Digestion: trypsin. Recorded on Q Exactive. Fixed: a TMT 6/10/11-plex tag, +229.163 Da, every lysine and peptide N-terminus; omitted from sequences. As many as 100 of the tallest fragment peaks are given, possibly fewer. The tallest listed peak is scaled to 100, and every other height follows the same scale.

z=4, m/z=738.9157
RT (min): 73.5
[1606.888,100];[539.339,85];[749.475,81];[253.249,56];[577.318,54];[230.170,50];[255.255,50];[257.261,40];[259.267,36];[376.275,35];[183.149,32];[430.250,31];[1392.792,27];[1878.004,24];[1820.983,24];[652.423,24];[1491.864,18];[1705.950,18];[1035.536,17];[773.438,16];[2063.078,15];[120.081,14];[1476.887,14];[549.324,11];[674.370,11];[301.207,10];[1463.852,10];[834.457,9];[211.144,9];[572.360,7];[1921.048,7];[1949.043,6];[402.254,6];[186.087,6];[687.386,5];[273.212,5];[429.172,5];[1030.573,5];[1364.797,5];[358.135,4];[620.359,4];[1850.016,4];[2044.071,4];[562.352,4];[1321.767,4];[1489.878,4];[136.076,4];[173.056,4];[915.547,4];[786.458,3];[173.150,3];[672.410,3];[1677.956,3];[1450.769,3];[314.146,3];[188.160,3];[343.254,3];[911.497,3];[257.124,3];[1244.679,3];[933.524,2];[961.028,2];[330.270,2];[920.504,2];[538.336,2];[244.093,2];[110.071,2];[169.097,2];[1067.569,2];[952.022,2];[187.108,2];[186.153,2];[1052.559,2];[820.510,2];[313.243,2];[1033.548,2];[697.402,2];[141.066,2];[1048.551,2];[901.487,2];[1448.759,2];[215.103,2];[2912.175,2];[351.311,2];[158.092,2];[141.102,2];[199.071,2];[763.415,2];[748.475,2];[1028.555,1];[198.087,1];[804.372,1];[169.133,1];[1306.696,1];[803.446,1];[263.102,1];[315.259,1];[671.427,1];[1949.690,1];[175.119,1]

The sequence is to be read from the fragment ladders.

The precursor's neutral mass is 2951.634 Da, given m/z 738.9157 and charge 4+.

y ions read from the C-terminal end; the starting point is water plus a proton (19.018):
y1 376.275: +357.257 = K(+229.16)
y2 539.339: +163.064 = Y
y3 652.423: +113.084 = L/I
y4 749.475: +97.052 = P
y5 820.510: +71.035 = A
Remainder from the last y ion to MH+: 2132.13 = unidentified residues

b ladder, starting at 1.007 for a proton, read from the N-terminus:
b1 301.207: +300.200 = A with the terminal +229.16
b2 430.250: +129.043 = E
b3 577.318: +147.068 = F
b4 674.370: +97.052 = P
b5 773.438: +99.068 = V
b6 920.504: +147.066 = F
b7 1035.536: +115.032 = D
b8 1392.792: +357.256 = K(+229.16)
b9 1491.864: +99.072 = V
b10 1606.888: +115.024 = D
b11 1705.950: +99.062 = V

b 1705.950 plus y 820.510 differs from the neutral mass plus two protons by 427.19 = unidentified residues

What the steps support is AEFPVFDKVDV<gap 427.19>APLYK; they leave the rest open. Read L as L or I.

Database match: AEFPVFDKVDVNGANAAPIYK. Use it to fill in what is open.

- NGANA: calculated 427.182, observed 427.19
The whole peptide comes to 2951.637 Da, against 2951.634 measured.

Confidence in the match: firm
Explained peaks: 376.275 is y1 +K, 539.339 is y2 +Y, 652.423 is y3 +I, 749.475 is y4 +P, 820.510 is y5 +A, 301.207 is b1 +A, 430.250 is b2 +E, 577.318 is b3 +F, 674.370 is b4 +P, 773.438 is b5 +V, 920.504 is b6 +F, 1035.536 is b7 +D, 1392.792 is b8 +K, 1491.864 is b9 +V, 1606.888 is b10 +D, 1705.950 is b11 +V, 273.212 is a1, 402.254 is a2, 549.324 is a3, 1364.797 is a8, 1677.956 is a11, 141.102 is internal AP-CO, 158.092 is internal AN-CO, 169.097 is internal AP, 183.149 is internal PI-CO, 186.087 is internal AN, 187.108 is internal VD-CO, 211.144 is internal PI, 215.103 is internal VD, 257.124 is internal ANA, 263.102 is internal FD, 314.146 is internal GANA, 572.360 is internal DKV, 620.359 is internal FDK, 671.427 is internal KVDV, 687.386 is internal DKVD, 915.547 is internal PVFDKV, 120.081 is imm F, 136.076 is imm Y, 230.170 is intact tag